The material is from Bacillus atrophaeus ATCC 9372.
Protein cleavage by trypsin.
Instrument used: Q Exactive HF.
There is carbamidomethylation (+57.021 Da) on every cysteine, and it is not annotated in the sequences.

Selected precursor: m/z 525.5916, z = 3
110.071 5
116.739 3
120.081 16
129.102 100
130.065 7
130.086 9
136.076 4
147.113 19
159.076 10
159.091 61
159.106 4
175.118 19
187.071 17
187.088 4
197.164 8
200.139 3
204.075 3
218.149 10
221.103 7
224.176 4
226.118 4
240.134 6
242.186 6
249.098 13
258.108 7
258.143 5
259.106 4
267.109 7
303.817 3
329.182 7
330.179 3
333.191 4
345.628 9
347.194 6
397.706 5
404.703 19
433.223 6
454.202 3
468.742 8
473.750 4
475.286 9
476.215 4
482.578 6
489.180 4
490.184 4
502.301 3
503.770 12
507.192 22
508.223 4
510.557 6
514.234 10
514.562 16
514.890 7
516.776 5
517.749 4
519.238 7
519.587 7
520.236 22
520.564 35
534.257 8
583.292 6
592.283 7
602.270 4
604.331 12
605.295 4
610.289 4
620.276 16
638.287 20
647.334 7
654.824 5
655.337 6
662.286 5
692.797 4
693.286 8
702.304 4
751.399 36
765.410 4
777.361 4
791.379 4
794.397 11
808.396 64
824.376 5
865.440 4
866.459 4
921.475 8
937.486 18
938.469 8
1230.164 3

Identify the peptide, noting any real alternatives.
EHGSNIWFEKEAK
Conf.: firm

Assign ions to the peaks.
y1 147.113, y2 218.149, y3 347.194, y4 475.286, y5 604.331, y6 751.399, y7 937.486, y11++ 654.824, y12+++ 482.578, b2 267.109, b6 638.287, b7 824.376, y1-H2O 129.102, y1-NH3 130.086, y2-H2O 200.139, y3-H2O 329.182, y8-H2O++ 516.776, b2-H2O 249.098, b5-H2O 507.192, b6-H2O 620.276, precursor-H2O+++ 519.587, internal-GSN 259.106, internal-FEKE 534.257, imm H 110.071, imm F 120.081, imm W 159.091